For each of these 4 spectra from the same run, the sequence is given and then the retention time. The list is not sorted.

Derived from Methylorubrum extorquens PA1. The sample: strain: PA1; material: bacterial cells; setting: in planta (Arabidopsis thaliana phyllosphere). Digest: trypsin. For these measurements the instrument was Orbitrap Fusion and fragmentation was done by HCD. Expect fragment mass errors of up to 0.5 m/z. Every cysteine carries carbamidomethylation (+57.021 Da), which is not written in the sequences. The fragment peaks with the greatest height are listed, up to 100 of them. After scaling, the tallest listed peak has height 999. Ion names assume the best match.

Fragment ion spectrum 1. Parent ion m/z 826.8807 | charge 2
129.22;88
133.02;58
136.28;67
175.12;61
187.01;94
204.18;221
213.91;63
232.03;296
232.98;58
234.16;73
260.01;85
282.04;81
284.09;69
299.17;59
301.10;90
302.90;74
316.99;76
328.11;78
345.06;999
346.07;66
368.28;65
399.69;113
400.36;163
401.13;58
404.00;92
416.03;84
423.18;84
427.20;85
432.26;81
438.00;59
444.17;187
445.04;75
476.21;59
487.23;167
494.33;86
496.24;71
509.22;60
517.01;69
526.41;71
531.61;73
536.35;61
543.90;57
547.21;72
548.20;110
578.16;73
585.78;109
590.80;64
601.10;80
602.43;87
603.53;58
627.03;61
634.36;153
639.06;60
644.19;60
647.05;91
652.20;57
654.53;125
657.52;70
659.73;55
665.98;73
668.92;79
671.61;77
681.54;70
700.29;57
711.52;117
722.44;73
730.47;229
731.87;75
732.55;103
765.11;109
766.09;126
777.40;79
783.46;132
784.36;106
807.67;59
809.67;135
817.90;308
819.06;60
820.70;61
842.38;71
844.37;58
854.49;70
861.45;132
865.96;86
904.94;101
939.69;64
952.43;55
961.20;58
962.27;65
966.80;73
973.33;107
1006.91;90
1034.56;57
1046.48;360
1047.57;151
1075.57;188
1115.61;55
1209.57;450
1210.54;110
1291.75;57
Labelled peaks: y1 +R at 175.12, y4 +PGA at 400.36, y5 +S at 487.23, y7 +NE at 730.47, y8 +M at 861.45, y10 +GQ at 1046.48, y11 +Y at 1209.57, y13++ +LV at 711.52, b2 +CA at 232.03, b3 +L at 345.06, b4 +V at 444.17, y8-NH3 at 844.37, a1 at 133.02, a2 at 204.18, precursor-H2O++ at 817.90, Imm-Y at 136.28, b4 13C at 445.04, y10 13C at 1047.57, y11 13C at 1210.54
ID: CALVYGQMNESPGAR
Confidence: confident
Eluted at 45.9 min

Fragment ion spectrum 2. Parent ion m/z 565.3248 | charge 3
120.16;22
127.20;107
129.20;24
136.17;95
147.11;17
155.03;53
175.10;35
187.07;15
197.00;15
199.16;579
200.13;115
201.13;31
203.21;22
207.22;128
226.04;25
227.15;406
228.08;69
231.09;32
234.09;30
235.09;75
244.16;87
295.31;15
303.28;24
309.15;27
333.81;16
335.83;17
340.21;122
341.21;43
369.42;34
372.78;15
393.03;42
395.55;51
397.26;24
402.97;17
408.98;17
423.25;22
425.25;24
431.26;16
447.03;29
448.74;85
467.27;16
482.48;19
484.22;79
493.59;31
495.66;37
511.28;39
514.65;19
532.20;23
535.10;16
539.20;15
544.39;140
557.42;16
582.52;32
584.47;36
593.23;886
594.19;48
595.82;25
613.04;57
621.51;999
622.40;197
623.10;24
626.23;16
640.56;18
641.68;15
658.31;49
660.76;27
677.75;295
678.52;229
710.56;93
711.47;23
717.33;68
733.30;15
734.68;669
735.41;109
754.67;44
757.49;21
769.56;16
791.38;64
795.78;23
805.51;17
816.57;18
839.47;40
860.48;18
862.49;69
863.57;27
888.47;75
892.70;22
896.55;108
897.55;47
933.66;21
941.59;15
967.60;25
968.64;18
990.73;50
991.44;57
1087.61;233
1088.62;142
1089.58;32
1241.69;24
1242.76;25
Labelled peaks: y1 +R at 175.10, y8 at 862.49, y9 +A at 933.66, y10 +G at 990.73, y11 +P at 1087.61, y11++ at 544.39, y12++ +P at 593.23, y13 +G at 1241.69, y13++ at 621.51, y14++ +L at 677.75, y15++ +L at 734.68, b2 +II at 227.15, b3 +L at 340.21, a2 at 199.16, y8 13C at 863.57, y11 13C at 1088.62
ID: IILLGPPGAGKGTQSER
Confidence: confident
Eluted at 43.4 min

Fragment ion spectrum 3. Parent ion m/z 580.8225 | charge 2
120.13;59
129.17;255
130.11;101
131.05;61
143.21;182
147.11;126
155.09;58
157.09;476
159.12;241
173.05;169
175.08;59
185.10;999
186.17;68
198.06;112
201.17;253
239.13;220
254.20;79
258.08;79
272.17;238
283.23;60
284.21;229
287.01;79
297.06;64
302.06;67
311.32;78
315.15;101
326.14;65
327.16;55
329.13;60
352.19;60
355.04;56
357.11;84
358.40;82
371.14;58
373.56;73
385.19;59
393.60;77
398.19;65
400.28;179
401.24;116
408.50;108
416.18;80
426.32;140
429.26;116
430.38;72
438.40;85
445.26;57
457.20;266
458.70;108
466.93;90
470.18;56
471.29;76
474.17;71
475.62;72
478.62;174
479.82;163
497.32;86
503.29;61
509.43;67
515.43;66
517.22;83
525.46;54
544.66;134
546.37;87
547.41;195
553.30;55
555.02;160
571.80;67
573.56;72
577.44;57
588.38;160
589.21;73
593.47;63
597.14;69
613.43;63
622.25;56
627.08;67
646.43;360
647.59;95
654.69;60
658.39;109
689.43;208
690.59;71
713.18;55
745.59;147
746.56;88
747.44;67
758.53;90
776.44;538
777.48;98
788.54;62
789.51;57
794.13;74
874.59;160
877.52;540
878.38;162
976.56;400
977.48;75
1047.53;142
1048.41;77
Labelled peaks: y1 +K at 147.11, y4 +PGV at 400.28, y5 +G at 457.20, y6 +M at 588.38, y7 +T at 689.43, y8 +S at 776.44, y9 +T at 877.52, y10 +V at 976.56, y11 +A at 1047.53, b2 +IA at 185.10, b3 +V at 284.21, b4 +T at 385.19, y1-H2O at 129.17, a2 at 157.09, y6 13C at 589.21, y7 13C at 690.59, y8 13C at 777.48, y9 13C at 878.38, y10 13C at 977.48, y11 13C at 1048.41
ID: IAVTSTMGPGVK
Confidence: confident
Eluted at 39.0 min

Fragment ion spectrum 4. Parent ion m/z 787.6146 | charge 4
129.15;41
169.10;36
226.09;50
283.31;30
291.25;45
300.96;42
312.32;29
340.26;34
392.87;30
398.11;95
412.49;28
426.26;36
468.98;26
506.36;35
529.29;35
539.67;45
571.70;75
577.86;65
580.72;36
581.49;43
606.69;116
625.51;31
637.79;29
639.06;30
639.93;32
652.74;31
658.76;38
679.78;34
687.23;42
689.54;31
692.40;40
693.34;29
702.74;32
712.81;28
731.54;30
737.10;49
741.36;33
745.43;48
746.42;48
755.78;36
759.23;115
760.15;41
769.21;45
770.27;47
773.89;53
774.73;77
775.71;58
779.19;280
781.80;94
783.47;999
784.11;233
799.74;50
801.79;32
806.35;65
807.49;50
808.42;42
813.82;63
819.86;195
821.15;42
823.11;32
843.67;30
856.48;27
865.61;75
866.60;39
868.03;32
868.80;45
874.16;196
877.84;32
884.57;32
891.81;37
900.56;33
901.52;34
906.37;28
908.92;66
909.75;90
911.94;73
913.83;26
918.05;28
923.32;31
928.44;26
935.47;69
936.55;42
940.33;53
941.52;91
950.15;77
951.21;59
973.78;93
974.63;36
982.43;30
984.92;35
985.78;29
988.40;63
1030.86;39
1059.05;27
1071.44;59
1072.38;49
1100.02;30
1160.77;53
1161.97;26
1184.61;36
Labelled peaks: y3 +GSK at 291.25, y9 at 806.35, y10 +E at 935.47, y15++ at 759.23, y18+++ +SNV at 606.69, y19++ +E at 973.78, y24+++ at 874.16, b5 at 529.29, b20+++ at 781.80, b4-H2O at 398.11, b8-NH3 at 941.52, y23+++ or b21+++ at 819.86, precursor-H2O++++ at 783.47, y10 13C at 936.55
ID: EGNDLYHEMIESNVNKNPKENGGSAEGSK
Confidence: confident
Eluted at 40.4 min